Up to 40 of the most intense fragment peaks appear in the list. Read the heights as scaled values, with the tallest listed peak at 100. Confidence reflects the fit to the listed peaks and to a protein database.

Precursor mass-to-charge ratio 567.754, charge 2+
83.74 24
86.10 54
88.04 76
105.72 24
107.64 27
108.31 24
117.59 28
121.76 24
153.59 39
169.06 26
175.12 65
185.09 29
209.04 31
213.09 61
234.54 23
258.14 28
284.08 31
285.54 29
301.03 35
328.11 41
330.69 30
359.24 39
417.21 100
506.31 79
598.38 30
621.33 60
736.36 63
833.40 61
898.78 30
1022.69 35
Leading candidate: EGDPDDFAIR
Est. probability: 99%
Modifications: none
Calculated monoisotopic mass: 1133.4989 Da
Cleavages seen: 6 of 9
Order not shown by the fragments: E1-D3, A8-I9
Peak identities: 417.21 y7^2 | 506.31 y4 | 88.04 Imm-D | 175.12 y1 | 736.36 y6 | 833.40 y7 | 213.09 internal-DP | 621.33 y5 | 86.10 Imm-L/I | 328.11 internal-DPD | 359.24 y3 | 284.08 b3-18 | 185.09 internal-DP-28 | 169.06 b2-18

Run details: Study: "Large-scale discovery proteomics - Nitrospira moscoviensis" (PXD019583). Biological source: Nitrospira moscoviensis. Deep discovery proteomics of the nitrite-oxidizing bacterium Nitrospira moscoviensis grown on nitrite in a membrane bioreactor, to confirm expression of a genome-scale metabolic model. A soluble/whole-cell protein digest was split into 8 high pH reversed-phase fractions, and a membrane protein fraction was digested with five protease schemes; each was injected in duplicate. The digesting enzyme was trypsin. The mass spectrometer was Q Exactive.